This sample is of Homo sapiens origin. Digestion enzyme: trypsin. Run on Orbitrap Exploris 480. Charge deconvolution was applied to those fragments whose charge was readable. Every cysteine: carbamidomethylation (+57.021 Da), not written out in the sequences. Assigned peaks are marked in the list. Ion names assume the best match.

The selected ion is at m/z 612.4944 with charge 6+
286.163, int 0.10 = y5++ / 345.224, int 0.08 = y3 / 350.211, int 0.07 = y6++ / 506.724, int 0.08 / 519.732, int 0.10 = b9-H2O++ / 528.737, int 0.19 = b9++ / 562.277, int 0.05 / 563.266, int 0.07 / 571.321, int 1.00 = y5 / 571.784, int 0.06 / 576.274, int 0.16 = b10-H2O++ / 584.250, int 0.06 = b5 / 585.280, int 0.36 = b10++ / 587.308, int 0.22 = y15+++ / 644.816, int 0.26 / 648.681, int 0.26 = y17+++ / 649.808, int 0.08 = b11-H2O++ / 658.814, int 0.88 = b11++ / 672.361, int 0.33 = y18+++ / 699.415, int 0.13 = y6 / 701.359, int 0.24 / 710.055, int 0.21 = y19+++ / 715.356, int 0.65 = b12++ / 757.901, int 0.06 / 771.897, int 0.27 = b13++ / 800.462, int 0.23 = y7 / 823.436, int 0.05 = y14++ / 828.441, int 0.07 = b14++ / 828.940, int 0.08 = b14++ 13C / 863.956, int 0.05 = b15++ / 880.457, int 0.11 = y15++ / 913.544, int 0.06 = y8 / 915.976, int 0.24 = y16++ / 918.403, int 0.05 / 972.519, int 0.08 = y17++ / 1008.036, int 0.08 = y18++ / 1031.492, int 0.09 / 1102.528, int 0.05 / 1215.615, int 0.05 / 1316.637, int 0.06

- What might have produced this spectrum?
  ISMDHPHHTLFIILALANANRDEFLTKPEVAR
Assignment confidence: 99%

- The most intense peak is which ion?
  m/z 571.321 corresponds to y5, i.e. the last 5 residues (PEVAR), charge 1+.

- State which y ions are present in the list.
  y3, y5, y6, y7, y8, y14, y15, y16, y17, y18 and y19.

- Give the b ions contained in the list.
  b5, b9, b10, b11, b12, b13, b14 and b15.